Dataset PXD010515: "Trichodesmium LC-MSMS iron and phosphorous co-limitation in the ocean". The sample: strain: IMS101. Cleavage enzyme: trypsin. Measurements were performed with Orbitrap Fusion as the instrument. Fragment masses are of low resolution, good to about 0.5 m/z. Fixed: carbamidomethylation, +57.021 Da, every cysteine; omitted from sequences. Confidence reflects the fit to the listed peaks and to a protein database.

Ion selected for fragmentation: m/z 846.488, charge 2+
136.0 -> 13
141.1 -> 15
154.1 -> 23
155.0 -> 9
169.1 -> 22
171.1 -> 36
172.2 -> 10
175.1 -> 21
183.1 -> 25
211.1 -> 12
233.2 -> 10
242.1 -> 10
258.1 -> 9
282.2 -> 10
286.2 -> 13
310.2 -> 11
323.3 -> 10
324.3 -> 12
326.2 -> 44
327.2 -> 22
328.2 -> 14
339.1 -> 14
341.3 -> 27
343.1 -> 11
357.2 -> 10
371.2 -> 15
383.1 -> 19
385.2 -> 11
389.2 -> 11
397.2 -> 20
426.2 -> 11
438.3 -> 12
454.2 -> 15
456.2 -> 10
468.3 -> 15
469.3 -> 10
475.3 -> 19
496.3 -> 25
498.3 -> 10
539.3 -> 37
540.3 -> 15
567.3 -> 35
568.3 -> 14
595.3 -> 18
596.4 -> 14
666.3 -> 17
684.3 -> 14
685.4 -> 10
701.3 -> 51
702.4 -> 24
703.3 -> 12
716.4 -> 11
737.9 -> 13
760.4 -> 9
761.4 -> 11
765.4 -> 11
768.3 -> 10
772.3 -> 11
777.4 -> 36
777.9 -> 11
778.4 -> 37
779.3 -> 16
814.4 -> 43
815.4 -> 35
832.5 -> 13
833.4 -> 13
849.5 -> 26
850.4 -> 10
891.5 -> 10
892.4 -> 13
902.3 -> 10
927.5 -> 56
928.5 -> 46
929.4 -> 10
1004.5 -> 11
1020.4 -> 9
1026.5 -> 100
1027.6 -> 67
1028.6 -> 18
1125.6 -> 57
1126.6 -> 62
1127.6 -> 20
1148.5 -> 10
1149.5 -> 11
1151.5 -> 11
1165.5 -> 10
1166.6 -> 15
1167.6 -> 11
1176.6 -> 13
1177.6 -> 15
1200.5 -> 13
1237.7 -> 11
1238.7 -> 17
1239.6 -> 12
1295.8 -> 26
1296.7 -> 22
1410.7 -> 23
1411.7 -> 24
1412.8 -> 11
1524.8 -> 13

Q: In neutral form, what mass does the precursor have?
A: The expression (m/z − 1.00728) × 2 evaluates to 1690.961 Da.

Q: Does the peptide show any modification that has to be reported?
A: Nope.

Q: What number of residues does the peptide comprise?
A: The peptide is 16 residues long.

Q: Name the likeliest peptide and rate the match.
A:
- APIDGLVVILPESVNR (firm, 99%)

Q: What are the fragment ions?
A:
- 175.1: y1
- 475.3: y4
- 701.3: y6
- 814.4: y7
- 927.5: y8
- 1026.5: y9
- 1125.6: y10
- 1238.7: y11
- 1295.8: y12
- 1410.7: y13
- 169.1: b2
- 282.2: b3
- 397.2: b4
- 454.2: b5
- 567.3: b6
- 666.3: b7
- 765.4: b8
- 371.2: y3-NH3
- 684.3: y6-NH3
- 141.1: a2
- 426.2: a5
- 539.3: a6
- 568.3: b6 13C
- 702.4: y6 13C
- 1027.6: y9 13C
- 1239.6: y11 13C
- 1296.7: y12 13C
- 1411.7: y13 13C

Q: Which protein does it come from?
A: Cyanophycin synthetase (Tery_1965, Q113V7), residues 853 to 868.

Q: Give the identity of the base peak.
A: It is y9 at m/z 1026.5: the last 9 residues (VILPESVNR), charge 1+.

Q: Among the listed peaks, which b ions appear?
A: b2, b3, b4, b5, b6, b7 and b8.